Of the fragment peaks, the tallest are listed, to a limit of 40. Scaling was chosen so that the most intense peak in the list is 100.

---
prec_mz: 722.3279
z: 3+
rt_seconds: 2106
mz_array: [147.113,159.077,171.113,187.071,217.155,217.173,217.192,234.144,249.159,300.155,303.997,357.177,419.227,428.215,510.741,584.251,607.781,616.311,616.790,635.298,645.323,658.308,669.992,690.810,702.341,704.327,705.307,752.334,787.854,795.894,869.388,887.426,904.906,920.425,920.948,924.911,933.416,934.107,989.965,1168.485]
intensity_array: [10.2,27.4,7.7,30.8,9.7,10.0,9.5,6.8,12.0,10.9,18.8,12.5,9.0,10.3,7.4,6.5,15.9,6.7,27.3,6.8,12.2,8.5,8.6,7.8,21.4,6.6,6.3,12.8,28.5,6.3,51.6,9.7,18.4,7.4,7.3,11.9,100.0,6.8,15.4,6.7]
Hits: {"DALGAYASRDEEGQGPESGQK": 0.99}
Modified residues: none | Calculated mass: 2163.9669 Da | Matched intensity: 67% | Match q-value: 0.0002 | Protein match: Tankyrase 1 binding protein 1 (TNKS1BP1, A0A3Q1N4H7) | Organism: Bos taurus
Explained peaks: 147.113 (y1), 419.227 (y4), 645.323 (y6), 702.341 (y7), 887.426 (y9), 752.334 (y14 2+), 787.854 (y15 2+), 869.388 (y16 2+), 904.906 (y17 2+), 933.416 (y18 2+), 989.965 (y19 2+), 187.071 (b2), 300.155 (b3), 357.177 (b4), 428.215 (b5), 510.741 (b10 2+), 924.911 (y18-NH3 2+), 159.077 (a2), 171.113 (internal LG)

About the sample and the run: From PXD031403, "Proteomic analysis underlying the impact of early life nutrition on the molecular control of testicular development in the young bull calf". The sample was obtained from Bos taurus. Digestion protease: trypsin. Data were collected with HCD fragmentation on Q Exactive.